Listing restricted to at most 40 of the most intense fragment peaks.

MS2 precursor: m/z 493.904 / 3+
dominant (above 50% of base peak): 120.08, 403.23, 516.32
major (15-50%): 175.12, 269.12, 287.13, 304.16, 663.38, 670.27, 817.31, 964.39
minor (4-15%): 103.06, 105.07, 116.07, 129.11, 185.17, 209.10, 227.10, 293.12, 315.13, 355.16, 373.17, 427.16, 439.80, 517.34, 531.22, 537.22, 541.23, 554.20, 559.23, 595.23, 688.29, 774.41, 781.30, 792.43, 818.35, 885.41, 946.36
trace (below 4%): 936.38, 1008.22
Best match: DKEDAEEFLVER
ID confidence: 99%
Mods: none
Monoisotopic mass: 1478.6889 Da
Matched intensity: 68%
Bond coverage: 8 of 11
Observed mass: 1478.690 Da
Peak assignments: 120.08 = F immonium, 175.12 = y1, 227.10 = b2-NH3, 287.13 = y2-NH3, 304.16 = y2, 355.16 = b3-H2O, 373.17 = b3, 403.23 = y3, 516.32 = y4, 541.23 = b5-H2O, 559.23 = b5, 663.38 = y5, 670.27 = b6-H2O, 774.41 = y6-H2O, 792.43 = y6, 817.31 = b7, 964.39 = b8

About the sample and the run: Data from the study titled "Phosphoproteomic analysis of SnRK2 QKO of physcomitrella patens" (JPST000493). Phosphopeptide analysis by LC-MS/MS on a TripleTOF 5600; identification with Mascot and label-free quantification with Skyline. Experimental condition: organism: Physcomitrella patens. Digestion protease: trypsin. Measured on TripleTOF 5600.